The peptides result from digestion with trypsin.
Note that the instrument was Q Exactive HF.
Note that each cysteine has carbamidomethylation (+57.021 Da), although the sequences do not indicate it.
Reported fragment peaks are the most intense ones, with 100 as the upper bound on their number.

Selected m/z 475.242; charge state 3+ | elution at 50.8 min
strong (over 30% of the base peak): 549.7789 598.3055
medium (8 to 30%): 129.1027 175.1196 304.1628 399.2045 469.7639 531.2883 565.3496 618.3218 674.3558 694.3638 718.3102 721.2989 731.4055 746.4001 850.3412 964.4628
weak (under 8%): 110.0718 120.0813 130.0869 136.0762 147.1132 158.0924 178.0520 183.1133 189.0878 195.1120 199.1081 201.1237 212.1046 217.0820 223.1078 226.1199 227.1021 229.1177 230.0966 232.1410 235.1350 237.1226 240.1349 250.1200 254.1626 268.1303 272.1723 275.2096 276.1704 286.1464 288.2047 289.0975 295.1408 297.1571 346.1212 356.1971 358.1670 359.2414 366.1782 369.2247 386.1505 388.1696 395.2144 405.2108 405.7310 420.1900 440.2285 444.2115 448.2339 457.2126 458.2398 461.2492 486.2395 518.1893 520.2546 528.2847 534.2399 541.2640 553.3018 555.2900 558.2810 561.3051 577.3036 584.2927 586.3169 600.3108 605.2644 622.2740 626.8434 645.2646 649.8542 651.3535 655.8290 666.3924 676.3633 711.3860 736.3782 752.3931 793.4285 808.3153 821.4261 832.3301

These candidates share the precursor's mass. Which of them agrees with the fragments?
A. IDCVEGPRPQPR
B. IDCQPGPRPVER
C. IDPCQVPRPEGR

C, peptide IDPCQVPRPEGR. Matched b and y ion counts: 5 for A, 6 for B and 11 for C.

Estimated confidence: 99%
What each peak is: 175.1196 [y1], 232.1410 [y2], 458.2398 [y4], 711.3860 [y6], 356.1971 [y6(2+)], 405.7310 [y7(2+)], 469.7639 [y8(2+)], 549.7789 [y9(2+)], 598.3055 [y10(2+)], 399.2045 [y10(3+)], 655.8290 [y11(2+)], 229.1177 [b2], 158.0924 [y1-NH3], 440.2285 [y4-H2O], 694.3638 [y6-NH3], 793.4285 [y7-NH3], 461.2492 [y8-NH3(2+)], 541.2640 [y9-NH3(2+)], 201.1237 [a2], 386.1505 [internal PCQ]